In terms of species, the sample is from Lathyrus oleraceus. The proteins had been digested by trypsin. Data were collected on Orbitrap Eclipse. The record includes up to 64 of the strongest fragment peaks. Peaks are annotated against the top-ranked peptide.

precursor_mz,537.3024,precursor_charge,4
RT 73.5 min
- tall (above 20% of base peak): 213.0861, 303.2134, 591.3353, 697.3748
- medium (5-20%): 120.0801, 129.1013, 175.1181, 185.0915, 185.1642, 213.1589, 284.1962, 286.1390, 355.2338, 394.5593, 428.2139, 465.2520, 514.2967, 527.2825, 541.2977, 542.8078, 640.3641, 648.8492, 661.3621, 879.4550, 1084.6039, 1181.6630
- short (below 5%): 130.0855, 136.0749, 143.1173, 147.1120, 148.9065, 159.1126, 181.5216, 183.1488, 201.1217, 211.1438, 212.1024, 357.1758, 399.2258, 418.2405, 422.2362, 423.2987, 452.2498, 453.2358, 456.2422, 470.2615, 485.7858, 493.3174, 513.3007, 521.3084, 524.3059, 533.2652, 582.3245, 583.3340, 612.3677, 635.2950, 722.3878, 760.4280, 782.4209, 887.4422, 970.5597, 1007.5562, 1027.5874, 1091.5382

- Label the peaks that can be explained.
  175.1181 = y1 +R, 303.2134 = y2 +K, 418.2405 = y3 +D, 533.2652 = y4 +D, 661.3621 = y5 +K, 760.4280 = y6 +V, 970.5597 = y8 +PL, 485.7858 = y8²⁺, 1027.5874 = y9 +G, 514.2967 = y9²⁺, 1084.6039 = y10 +G, 542.8078 = y10²⁺, 1181.6630 = y11 +P, 591.3353 = y11²⁺, 394.5593 = y11³⁺, 648.8492 = y12²⁺ +D, 697.3748 = y13²⁺ +P, 465.2520 = y13³⁺, 782.4209 = y15²⁺ +GL, 213.1589 = b2 +LV, 284.1962 = b3 +A, 355.2338 = b4 +A, 640.3641 = b7 +IDG, 582.3245 = y11-H2O²⁺, 185.1642 = a2, 612.3677 = a7, 183.1488 = internal LP-CO, 185.0915 = internal PD-CO, 211.1438 = internal LP, 212.1024 = internal PGG, 213.0861 = internal PD, 286.1390 = internal IDG, 357.1758 = internal AIDG, 399.2258 = internal IDGL, 422.2362 = internal PGGPL, 521.3084 = internal PGGPLV

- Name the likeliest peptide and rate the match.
  LVAAIDGLPDPGGPLVKDDKR
Reliability: 98%

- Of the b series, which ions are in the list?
  b2, b3, b4 and b7.

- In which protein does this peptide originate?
  TPM domain-containing protein (KIW84_064017, A0A9D4WBK9, Pisum sativum), residues 226 to 246.